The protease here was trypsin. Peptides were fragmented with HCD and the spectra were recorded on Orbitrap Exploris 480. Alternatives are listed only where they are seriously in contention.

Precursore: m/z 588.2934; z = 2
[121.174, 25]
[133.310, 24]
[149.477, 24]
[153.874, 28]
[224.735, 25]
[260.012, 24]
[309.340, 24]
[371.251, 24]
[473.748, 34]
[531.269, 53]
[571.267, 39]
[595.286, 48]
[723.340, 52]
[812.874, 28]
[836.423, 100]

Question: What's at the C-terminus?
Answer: Arginine, R.

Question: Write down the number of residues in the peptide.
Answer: Length: 9 residues.

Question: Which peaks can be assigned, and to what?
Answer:
* 473.75 = y7-H2O++
* 531.27 = y8++
* 595.29 = y4
* 723.34 = y5
* 836.42 = y6

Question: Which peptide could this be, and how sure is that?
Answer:
- NPQLQEQYR: very strong, 99%

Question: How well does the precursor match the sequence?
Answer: Error -0.7 ppm vs. calculated m/z 588.2938.

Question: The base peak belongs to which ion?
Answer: Ion y6 is the peak at m/z 836.423: the last 6 residues (LQEQYR), charge 1+.

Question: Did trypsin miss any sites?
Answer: The peptide contains none.

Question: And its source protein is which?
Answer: 2,3-bisphosphoglycerate-dependent phosphoglycerate mutase (gpmA, A0A4P9CF67), residues 130 to 138.